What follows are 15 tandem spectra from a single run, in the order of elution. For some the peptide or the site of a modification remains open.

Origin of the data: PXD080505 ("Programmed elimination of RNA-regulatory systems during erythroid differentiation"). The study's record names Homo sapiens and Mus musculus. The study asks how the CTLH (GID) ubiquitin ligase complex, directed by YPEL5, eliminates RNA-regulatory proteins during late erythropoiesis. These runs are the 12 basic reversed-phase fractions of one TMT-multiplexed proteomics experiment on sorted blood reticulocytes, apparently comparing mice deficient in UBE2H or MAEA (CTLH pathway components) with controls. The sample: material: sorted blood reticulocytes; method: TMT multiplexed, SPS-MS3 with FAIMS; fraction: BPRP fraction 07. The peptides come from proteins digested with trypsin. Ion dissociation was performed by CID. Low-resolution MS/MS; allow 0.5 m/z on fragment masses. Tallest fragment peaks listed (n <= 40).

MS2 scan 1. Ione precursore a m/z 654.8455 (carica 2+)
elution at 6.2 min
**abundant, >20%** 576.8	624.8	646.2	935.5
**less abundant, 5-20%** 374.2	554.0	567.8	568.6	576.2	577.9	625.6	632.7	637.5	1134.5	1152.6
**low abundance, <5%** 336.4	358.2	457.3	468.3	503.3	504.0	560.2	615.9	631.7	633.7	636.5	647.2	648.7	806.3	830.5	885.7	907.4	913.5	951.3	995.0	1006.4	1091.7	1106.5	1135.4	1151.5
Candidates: no reliable match

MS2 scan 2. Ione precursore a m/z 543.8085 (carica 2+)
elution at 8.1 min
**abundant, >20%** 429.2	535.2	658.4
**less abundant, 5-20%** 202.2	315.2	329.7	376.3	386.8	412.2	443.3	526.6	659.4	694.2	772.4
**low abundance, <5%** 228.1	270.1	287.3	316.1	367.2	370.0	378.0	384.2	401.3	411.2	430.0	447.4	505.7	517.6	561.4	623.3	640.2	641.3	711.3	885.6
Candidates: {"SNLNPNAK[TMT6plex]": "99%"}
Explained intensity: 89%
Residues the ladder does not order: S1-N2
Annotation:
- y1, 376.3
- y2, 447.4
- y3, 561.4
- y4, 658.4
- y4++, 329.7
- y5, 772.4
- y5++, 386.8
- y6++, 443.3
- b2, 202.2
- b3, 315.2
- b4, 429.2
- b7, 711.3
- b4-H2O, 411.2
- b4-NH3, 412.2
- b6-NH3, 623.3
- b7-NH3, 694.2
- a4, 401.3
- prec-H2O++, 535.2
- b4 iso1, 430.0
- y4 iso1, 659.4

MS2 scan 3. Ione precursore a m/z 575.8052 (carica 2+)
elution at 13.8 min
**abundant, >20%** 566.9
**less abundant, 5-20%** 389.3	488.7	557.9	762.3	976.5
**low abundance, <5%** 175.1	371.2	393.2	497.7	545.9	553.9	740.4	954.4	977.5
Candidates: {"[TMT6plex]-APQVDVDR plus a sodium ion in place of a proton (+21.982 Da), site not determined": "40%"}
Annotation:
- y1, 175.1
- y3, 389.3
- b5, 762.3
- b7, 976.5
- y3-H2O, 371.2
- prec-H2O++, 566.9
- b7 iso1, 977.5

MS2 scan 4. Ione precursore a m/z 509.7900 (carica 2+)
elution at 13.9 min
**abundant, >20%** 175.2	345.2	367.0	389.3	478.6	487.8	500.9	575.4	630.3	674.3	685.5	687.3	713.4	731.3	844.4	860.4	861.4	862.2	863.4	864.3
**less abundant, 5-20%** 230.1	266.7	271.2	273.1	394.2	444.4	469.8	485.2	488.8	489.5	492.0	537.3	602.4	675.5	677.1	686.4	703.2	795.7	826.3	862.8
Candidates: {"[TMT6plex]-DGVELTR": "60%"}
Annotation:
- y1, 175.2
- y3, 389.3
- y6, 674.3
- b1, 345.2
- b4, 630.3
- b6, 844.4
- b6-H2O, 826.3
- prec-H2O++, 500.9

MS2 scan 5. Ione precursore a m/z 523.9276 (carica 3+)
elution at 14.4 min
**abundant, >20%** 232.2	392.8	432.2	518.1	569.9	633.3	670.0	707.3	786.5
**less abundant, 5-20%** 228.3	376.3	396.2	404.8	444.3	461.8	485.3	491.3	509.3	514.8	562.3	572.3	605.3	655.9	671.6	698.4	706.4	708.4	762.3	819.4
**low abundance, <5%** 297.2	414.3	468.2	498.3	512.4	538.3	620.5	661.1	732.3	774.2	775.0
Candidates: not identified

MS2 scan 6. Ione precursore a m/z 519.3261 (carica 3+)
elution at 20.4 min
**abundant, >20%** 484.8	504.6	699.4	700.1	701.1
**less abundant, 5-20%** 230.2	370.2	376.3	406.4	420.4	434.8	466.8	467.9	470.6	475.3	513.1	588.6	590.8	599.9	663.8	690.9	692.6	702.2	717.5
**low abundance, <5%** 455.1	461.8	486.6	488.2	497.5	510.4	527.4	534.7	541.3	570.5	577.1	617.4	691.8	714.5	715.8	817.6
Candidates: {"[TMT6plex]-K[TMT6plex]TEEIVK[TMT6plex] + a sodium ion in place of a proton (+21.982 Da) (site open)": "90%"}
Annotation:
- y1, 376.3
- y2, 475.3
- y3, 588.6
- y4, 717.5
- y5++, 434.8
- b3++, 420.4
- b4++, 484.8
- b5++, 541.3
- b6++, 590.8
- y3-H2O, 570.5

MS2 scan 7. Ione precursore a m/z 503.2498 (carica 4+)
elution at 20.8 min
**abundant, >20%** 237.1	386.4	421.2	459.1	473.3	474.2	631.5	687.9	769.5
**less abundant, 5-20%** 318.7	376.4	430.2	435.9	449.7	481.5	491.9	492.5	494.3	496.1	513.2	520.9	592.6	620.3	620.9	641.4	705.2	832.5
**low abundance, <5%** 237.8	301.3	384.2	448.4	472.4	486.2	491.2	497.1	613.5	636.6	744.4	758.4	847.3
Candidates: {"[TMT6plex]-EAC[Carbamidomethyl]DQHGPDIYPK[TMT6plex] with a sodium ion in place of a proton (+21.982 Da); the site is not settled": "70%", "[TMT6plex]-EAC[Carbamidomethyl]DQHGPDLYPK[TMT6plex], carrying a sodium ion in place of a proton (+21.982 Da) at an undetermined site": "15%"}
Annotation for the first candidate:
- y1, 376.4
- y2, 473.3
- y2++, 237.1
- y3++, 318.7
- y6++, 492.5
- y7++, 520.9
- y9+++, 435.9
- b2, 430.2
- b4, 705.2
- b9++, 631.5
- b10++, 687.9
- b11++, 769.5
- y2 iso1, 474.2

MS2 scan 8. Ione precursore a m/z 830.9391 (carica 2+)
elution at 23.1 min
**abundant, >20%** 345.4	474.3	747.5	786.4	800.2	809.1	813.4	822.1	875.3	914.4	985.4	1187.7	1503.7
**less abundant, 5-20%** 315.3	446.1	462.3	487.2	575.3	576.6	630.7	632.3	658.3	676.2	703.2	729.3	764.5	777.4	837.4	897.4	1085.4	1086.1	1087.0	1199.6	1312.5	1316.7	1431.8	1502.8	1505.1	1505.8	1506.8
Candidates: {"[TMT6plex]-DETTAQPLNLSSR": "99%"}
Explained intensity: 67%
Residues the ladder does not order: P7-L8, S11-R13
Annotation:
- y4, 462.3
- y7, 786.4
- y8, 914.4
- y9, 985.4
- y11, 1187.7
- y12, 1316.7
- b2, 474.3
- b3, 575.3
- b4, 676.2
- b5, 747.5
- b6, 875.3
- b8, 1085.4
- b9, 1199.6
- b10, 1312.5
- y8-NH3, 897.4
- b4-H2O, 658.3
- b5-H2O, 729.3
- a2, 446.1
- y6++ or b1, 345.4
- prec-H2O++, 822.1

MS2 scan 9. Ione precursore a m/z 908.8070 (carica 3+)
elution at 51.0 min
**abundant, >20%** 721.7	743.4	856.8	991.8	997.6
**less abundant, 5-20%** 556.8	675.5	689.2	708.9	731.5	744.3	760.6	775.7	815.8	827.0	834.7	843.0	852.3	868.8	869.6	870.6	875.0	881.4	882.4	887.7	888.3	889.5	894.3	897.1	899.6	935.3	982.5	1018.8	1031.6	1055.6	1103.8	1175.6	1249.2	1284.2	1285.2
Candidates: {"[TMT6plex]-IREDLPNLESSEETEQINK[TMT6plex] and a sodium ion in place of a proton (+21.982 Da), position not fixed by the fragments": "25%"}
Annotation:
- y4, 731.5
- y7++, 556.8
- y15++, 991.8
- b4, 743.4
- b13++, 882.4
- b15++, 997.6
- y15-H2O++, 982.5
- b4 iso1, 744.3

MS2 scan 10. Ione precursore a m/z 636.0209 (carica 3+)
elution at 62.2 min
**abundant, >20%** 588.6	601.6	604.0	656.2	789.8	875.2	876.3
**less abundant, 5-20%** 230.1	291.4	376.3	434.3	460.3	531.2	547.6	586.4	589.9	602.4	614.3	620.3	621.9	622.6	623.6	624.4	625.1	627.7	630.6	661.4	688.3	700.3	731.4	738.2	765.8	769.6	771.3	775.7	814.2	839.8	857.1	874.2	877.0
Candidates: {"[TMT6plex]-VMAAENIPENPLK[TMT6plex] with a sodium ion in place of a proton (+21.982 Da); the site is not settled": "90%"}
Annotation:
- y1, 376.3
- y3, 586.4
- y8++, 588.6
- y10++, 688.3
- y12++, 789.8
- b2, 460.3
- b5, 731.4
- b9++, 604.0
- b12++, 765.8
- b3 or y7++, 531.2

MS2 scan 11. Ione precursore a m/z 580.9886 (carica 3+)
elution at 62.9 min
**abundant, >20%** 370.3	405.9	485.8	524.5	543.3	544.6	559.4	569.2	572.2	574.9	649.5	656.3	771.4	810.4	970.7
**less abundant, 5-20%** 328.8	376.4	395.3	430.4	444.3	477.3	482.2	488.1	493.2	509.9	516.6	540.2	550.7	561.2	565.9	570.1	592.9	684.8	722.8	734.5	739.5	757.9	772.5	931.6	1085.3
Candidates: {"[TMT6plex]-SILLDC[Carbamidomethyl]AT[Dehydrated]PDAVVR": "85%"}
Explained intensity: 53%
Residues the ladder does not order: S1-I2, L3-D5, T8-P9, V13-R14
Annotation:
- y4, 444.3
- y5, 559.4
- y7, 739.5
- y7++, 370.3
- y8, 810.4
- y8++, 405.9
- y9++, 485.8
- b2, 430.4
- b5, 771.4
- b6, 931.6
- b10++, 649.5
- b11++, 684.8
- b12++, 734.5
- y6++ or b4++, 328.8
- y6 or y12++, 656.3
- prec-H2O+++, 574.9
- b5 iso1, 772.5

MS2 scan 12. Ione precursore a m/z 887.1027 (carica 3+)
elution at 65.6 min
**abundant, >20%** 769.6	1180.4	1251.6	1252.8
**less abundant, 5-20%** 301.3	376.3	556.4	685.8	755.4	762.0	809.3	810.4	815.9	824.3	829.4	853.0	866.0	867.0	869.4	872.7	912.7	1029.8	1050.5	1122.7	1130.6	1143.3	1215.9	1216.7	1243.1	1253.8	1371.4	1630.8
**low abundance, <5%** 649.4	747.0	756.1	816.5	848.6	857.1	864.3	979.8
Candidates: {"[TMT6plex]-APASLC[Carbamidomethyl]VTPYPEPSEC[Carbamidomethyl]SWK[TMT6plex] and a sodium ion in place of a proton (+21.982 Da), position not fixed by the fragments": "90%"}
Annotation:
- y1, 376.3
- y3, 649.4
- y7, 1122.7
- y9++, 685.8
- y11, 1630.8
- y11++, 815.9
- y18++, 1180.4
- b1, 301.3
- b4, 556.4
- b6, 829.4
- b8, 1029.8
- b12++, 769.6

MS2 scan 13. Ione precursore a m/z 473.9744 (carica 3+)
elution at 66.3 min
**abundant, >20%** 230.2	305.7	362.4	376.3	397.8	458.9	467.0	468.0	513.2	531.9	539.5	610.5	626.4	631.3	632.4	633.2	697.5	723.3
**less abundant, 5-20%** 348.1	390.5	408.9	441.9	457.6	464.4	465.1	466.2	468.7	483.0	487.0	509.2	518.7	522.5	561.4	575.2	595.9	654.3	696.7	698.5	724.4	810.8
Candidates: {"[TMT6plex]-LIGLALD[Dehydrated]HK[TMT6plex]": "90%"}
Explained intensity: 56%
Residues the ladder does not order: G3-L4, D7-H8
Annotation:
- y1, 376.3
- y3, 610.5
- y3++, 305.7
- y4, 723.3
- y4++, 362.4
- y5++, 397.8
- y7++, 483.0
- y8++, 539.5
- b4, 626.4
- b5, 697.5
- y2 or b3, 513.2
- prec-H2O+++, 468.0
- b5 iso1, 698.5
- y4 iso1, 724.4

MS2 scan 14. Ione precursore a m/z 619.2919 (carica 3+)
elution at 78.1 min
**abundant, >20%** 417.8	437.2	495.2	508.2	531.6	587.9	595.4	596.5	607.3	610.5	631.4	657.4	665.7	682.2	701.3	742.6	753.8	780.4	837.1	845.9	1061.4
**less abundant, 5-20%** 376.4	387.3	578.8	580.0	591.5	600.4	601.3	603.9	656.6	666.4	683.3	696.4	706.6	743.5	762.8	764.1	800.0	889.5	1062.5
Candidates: {"[TMT6plex]-YFDSFGDLSSASAIM[Oxidation]": "99%"}
Explained intensity: 69%
Residues the ladder does not order: Y1-S4, G6-D7, A13-I14
Annotation:
- y4, 437.2
- y5, 508.2
- y6, 595.4
- y7, 682.2
- b4, 742.6
- b5, 889.5
- b7, 1061.4
- b7++, 531.6
- b8++, 587.9
- b9++, 631.4
- b12++, 753.8
- b14++, 845.9
- b8-H2O++, 578.8
- b11-H2O++, 701.3
- b13-H2O++, 780.4
- b14-H2O++, 837.1
- y6 iso1, 596.5
- y7 iso1, 683.3
- b4 iso1, 743.5
- b7 iso1, 1062.5

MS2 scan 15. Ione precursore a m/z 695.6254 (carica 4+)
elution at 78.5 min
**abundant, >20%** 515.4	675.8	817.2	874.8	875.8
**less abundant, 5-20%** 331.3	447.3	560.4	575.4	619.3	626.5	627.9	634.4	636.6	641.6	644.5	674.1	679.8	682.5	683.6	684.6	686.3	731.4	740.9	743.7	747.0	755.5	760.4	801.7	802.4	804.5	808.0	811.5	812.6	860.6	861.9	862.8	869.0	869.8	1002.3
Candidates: {"[TMT6plex]-TPVVEGLTEGEEEELRAELAK[TMT6plex], carrying a sodium ion in place of a proton (+21.982 Da) at an undetermined site": "90%"}
Annotation:
- y2, 447.3
- y3, 560.4
- y5, 760.4
- y7++, 515.4
- y9++, 644.5
- y14+++, 619.3
- y16+++, 675.8
- y20+++, 817.2
- b1, 331.3
- b4, 626.5
- b5, 755.5
- b11++, 682.5
- b12++, 747.0
- b13++, 811.5
- b14++, 875.8
- y12++ or b13-H2O++, 802.4